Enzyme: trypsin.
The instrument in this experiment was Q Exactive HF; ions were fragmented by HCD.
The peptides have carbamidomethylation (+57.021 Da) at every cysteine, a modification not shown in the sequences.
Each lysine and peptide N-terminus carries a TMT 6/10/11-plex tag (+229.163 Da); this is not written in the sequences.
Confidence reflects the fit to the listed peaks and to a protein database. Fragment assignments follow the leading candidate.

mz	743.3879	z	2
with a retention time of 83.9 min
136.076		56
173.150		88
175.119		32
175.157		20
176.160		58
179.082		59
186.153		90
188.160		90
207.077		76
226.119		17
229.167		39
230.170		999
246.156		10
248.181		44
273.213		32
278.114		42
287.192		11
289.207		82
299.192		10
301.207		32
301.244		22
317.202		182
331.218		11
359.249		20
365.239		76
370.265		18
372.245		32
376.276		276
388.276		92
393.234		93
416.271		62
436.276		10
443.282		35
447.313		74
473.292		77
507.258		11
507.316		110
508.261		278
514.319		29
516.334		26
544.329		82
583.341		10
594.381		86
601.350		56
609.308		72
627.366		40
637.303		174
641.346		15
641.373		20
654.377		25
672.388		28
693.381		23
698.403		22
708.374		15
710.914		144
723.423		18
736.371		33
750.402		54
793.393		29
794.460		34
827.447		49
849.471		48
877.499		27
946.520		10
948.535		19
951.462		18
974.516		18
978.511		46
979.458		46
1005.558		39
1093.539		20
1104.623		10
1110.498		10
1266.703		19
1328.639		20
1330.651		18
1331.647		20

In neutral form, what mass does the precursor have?
A neutral mass of 1484.761 Da follows from (m/z − 1.00728) × 2.

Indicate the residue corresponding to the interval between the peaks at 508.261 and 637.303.
Observed 129.042, residue mass 129.043, matched to glutamate (E).

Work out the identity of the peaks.
376.28 → y1+ +K
507.32 → y2+ +M
693.38 → y4+ +GE
750.40 → y5+ +G
849.47 → y6+ +V
978.51 → y7+ +E
1093.54 → y8+ +D
393.23 → b1+ +Y
508.26 → b2+ +D
637.30 → b3+ +E
736.37 → b4+ +V
793.39 → b5+ +G
979.46 → b7+ +GE
1110.50 → b8+ +M
359.25 → y1-NH3+
365.24 → a1+
609.31 → a3+
708.37 → a4+
951.46 → a7+
136.08 → immonium Y
230.17 → tag ion

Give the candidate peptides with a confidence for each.
YDEVGGEMK
Probability: 99%

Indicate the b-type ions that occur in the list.
b1, b2, b3, b4, b5, b7 and b8.

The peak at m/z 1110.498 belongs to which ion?
m/z 1110.498 is b8+: the first 8 residues (YDEVGGEM), charge 1+.

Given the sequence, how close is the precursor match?
Calculated m/z 743.3866 implies an error of +1.7 ppm.

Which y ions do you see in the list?
y1, y2, y4, y5, y6, y7 and y8.